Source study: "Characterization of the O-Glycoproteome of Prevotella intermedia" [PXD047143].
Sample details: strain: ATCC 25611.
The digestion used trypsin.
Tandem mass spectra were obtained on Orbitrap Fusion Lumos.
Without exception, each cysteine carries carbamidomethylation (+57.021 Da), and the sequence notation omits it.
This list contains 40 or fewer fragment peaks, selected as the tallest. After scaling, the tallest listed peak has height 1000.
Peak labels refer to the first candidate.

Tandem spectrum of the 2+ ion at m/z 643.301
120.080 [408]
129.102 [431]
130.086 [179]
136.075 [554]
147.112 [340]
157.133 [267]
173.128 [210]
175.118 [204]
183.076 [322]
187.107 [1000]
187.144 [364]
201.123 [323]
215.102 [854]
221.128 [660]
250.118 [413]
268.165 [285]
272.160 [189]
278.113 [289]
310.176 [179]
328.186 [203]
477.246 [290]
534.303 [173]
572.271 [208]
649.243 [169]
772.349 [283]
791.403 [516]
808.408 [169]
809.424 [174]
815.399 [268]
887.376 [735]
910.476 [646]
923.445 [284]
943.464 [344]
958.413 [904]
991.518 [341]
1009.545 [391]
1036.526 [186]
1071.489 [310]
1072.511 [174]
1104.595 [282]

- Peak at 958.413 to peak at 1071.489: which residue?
  The gap amounts to 113.076; the matching residue is leucine or isoleucine (L/I) at residue mass 113.084.

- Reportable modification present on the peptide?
  Yes. On the peptide: deamidation on N5.

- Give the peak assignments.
  120.08 = immonium F; 129.10 = y1-H2O; 130.09 = y1-NH3; 136.08 = immonium Y; 147.11 = y1; 187.11 = a2; 215.10 = b2; 310.18 = y2; 328.19 = b3; 572.27 = y4; 772.35 = y6; 887.38 = y7; 958.41 = y8; 1071.49 = y9

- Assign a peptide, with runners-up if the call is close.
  {"DVIAN(+0.98)AEFDYK": "99%"}

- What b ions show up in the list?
  b2 and b3.